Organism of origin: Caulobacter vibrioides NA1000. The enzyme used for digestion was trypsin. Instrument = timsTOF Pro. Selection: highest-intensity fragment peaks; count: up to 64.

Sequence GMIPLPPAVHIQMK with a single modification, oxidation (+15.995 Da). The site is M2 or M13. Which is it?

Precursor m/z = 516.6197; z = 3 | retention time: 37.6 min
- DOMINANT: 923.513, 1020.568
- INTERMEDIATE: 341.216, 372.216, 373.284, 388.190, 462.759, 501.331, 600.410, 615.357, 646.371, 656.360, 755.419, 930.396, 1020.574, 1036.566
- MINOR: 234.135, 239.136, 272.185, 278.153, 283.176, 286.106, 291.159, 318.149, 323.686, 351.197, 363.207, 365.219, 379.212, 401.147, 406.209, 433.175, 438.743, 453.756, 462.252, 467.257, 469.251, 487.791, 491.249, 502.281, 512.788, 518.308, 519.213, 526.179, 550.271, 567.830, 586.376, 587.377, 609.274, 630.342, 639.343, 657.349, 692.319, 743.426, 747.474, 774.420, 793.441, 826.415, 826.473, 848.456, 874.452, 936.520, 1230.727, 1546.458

Position of the modification: M2. Written out: GM[Oxidation]IPLPPAVHIQMK. M2, not M13, is consistent with y6 at 755.419, y8 at 923.513 and y9 at 1020.568.

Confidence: high, 99%
Peak identities:
278.15,y2
406.21,y3
656.36,y5
755.42,y6
826.47,y7
923.51,y8
462.25,y8(2+)
1020.57,y9
1230.73,y11
318.15,b3
793.44,b8
453.76,y8-17(2+)
502.28,y9-17(2+)
365.22,internal-PPAV
379.21,internal-HIQ
518.31,internal-PAVHI
646.37,internal-PAVHIQ